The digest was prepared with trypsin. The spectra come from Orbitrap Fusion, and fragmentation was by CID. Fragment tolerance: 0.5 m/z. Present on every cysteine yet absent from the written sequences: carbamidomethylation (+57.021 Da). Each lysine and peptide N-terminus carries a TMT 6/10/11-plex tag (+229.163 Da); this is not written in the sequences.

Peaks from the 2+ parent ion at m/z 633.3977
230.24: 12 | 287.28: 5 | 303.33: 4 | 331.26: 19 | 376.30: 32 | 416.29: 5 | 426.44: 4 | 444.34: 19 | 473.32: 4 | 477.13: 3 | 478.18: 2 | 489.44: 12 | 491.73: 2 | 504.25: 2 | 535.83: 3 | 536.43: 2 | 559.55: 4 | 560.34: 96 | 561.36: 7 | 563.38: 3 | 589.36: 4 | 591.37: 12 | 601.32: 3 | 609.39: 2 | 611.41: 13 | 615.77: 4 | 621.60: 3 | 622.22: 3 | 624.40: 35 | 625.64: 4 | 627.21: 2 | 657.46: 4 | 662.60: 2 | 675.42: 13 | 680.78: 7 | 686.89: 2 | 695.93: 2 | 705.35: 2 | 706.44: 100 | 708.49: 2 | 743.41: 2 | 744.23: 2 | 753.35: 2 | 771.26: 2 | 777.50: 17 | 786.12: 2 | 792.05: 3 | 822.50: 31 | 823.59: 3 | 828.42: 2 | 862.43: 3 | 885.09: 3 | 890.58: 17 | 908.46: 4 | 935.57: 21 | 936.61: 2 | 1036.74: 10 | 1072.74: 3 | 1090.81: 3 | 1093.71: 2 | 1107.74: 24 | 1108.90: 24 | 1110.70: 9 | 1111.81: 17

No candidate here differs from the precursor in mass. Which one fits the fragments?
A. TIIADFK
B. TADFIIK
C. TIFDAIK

TIFDAIK (C).

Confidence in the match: confident, 99%
Labelled peaks: 706.44 b4+; 560.34 y3+; 624.40 prec-H2O++; 376.30 y1+; 822.50 y5+; 935.57 y6+; 331.26 b1+; 444.34 b2+; 890.58 b6+; 777.50 b5+; 675.42 y4+; 591.37 b3+; 489.44 y2+; 561.36 y3+ M+1; 416.29 a2+; 303.33 a1+; 657.46 y4-H2O+; 426.44 b2-H2O+; 823.59 y5+ M+1; 563.38 a3+; 936.61 y6+ M+1